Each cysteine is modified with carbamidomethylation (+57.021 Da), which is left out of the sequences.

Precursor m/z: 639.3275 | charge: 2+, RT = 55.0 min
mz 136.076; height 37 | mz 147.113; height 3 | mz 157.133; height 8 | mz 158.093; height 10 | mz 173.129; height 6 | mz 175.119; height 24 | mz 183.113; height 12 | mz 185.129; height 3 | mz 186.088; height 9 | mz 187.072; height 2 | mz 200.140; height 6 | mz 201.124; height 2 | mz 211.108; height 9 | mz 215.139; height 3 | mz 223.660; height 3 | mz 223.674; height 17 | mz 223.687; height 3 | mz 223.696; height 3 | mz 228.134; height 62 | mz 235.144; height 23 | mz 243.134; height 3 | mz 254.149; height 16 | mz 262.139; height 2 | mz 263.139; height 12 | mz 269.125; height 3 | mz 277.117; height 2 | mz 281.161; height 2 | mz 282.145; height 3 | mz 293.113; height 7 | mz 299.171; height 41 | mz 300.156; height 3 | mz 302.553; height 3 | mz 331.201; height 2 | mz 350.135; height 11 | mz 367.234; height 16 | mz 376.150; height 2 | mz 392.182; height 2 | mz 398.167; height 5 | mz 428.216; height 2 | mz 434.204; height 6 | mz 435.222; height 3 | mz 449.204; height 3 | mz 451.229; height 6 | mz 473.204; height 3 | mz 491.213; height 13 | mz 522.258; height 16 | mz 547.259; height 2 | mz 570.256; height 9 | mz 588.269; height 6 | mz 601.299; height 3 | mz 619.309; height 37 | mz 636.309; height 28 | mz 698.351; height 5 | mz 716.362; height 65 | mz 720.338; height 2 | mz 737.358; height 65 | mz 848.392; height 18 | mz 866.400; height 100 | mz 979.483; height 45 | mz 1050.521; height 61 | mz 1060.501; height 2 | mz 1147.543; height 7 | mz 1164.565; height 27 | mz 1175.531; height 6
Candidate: INALETGQFER, very high, 99%
PTMs: none
Monoisotopic mass: 1276.6412 Da
Bond coverage: 8 of 10
Species: Cajanus cajan
Observed mass: 1276.640 Da
Order not shown by the fragments: G7-Q8, F9-E10
Interpreted peaks: 157.13 int. AL-CO, 158.09 y1-NH3, 175.12 y1, 185.13 int. AL, 186.09 int. NA, 200.14 a2, 211.11 b2-NH3, 215.14 int. LE-CO, 228.13 b2, 243.13 int. LE, 277.12 int. FE, 281.16 b3-H2O, 282.15 b3-NH3, 299.17 b3, 428.22 int. NALE, 434.20 y3-NH3, 451.23 y3, 636.31 y5, 720.34 y6-NH3, 737.36 y6, 848.39 y7-H2O, 866.40 y7, 979.48 y8, 1050.52 y9, 1147.54 y10-NH3, 1164.57 y10
Probable co-eluting peptide: VYEGIPPPYDK [z=2] - 147.11 y1, 262.14 y2, 263.14 b2, 392.18 b3, 449.20 b4, 522.26 y4, 619.31 y5, 716.36 y6

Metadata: Source organism: Cajanus cajan. Experimental condition: material: leaf. Proteins were proteolysed with trypsin. The instrument used was Q Exactive HF.